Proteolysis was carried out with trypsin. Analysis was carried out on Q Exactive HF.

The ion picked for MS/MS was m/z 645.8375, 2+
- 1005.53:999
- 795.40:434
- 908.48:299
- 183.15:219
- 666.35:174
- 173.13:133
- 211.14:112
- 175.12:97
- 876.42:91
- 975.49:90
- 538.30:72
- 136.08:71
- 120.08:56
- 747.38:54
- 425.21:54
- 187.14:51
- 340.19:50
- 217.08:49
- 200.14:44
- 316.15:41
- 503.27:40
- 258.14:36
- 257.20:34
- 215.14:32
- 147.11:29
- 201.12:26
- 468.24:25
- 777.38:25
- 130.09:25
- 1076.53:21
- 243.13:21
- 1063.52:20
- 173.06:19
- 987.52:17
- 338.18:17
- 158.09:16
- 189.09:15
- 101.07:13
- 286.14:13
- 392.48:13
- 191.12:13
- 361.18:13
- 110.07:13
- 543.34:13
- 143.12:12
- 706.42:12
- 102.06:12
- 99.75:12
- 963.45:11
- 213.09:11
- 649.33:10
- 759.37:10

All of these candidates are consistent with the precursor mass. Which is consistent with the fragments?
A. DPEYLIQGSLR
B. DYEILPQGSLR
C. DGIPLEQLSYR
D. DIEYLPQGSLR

The peptide is DGIPLEQLSYR (C). Matched ions (b and y): 2 for A, 1 for B, 11 for C and 1 for D.

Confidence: very high, 99%
Peak assignments: 101.07 immonium Q; 102.06 immonium E; 136.08 immonium Y; 158.09 y1-NH3; 173.06 b2; 173.13 internal LS-CO; 175.12 y1; 183.15 internal IP-CO; 201.12 internal LS; 211.14 internal IP; 215.14 internal LE-CO; 243.13 internal LE; 258.14 a3; 286.14 b3; 338.18 y2; 340.19 internal PLE; 425.21 y3; 468.24 internal PLEQ; 503.27 y8++; 538.30 y4; 649.33 y5-NH3; 666.35 y5; 777.38 y6-H2O; 795.40 y6; 908.48 y7; 987.52 y8-H2O; 1005.53 y8
Probable co-eluting peptide: TDVVESWIADR/2 at m/z 645.82, with 217.08 b2; 316.15 b3; 361.18 y3; 747.38 y6; 876.42 y7; 975.49 y8